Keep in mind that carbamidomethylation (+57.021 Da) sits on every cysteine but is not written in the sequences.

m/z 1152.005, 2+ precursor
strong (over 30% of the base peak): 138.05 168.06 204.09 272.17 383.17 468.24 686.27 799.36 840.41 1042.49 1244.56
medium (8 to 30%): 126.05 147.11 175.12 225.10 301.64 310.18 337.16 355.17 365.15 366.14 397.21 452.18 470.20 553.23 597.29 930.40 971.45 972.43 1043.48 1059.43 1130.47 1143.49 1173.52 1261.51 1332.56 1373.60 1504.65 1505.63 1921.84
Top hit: ASSHSTDLMEAMAMGSVEASYK (confidence 99%)
PTMs: none
Calculated mass: 2301.9916 Da
Share of listed intensity explained: 65%
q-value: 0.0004
Protein match: Isoform M1 of Pyruvate kinase PKM (Pkm, P52480-2)
Residues: 401-422
Species: Mus musculus
Neutral mass: 2301.995 Da
Fragment matches:
- y1, 147.11
- internal SH, 225.10
- y2, 310.18
- a4, 355.17
- b4-H2O, 365.15
- b4, 383.17
- y3, 397.21
- b5-H2O, 452.18
- y4, 468.24
- b5, 470.20
- b6-H2O, 553.23
- y5, 597.29
- b7, 686.27
- b8, 799.36
- y8, 840.41
- b9, 930.40
- y9, 971.45
- y10, 1042.49
- b10, 1059.43
- b11, 1130.47
- precursor-NH3 2+, 1143.49
- y11, 1173.52
- y12, 1244.56
- b12, 1261.51
- b13, 1332.56
- y13, 1373.60
- y14, 1504.65

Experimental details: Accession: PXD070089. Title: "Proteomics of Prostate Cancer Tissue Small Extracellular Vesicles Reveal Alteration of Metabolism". This sample is of Mus musculus origin. The sample: material: prostate tissue small extracellular vesicles; extract: ultracentrifugation with iodixanol density cushion. For digestion, trypsin was used. Acquired on Q Exactive HF with HCD.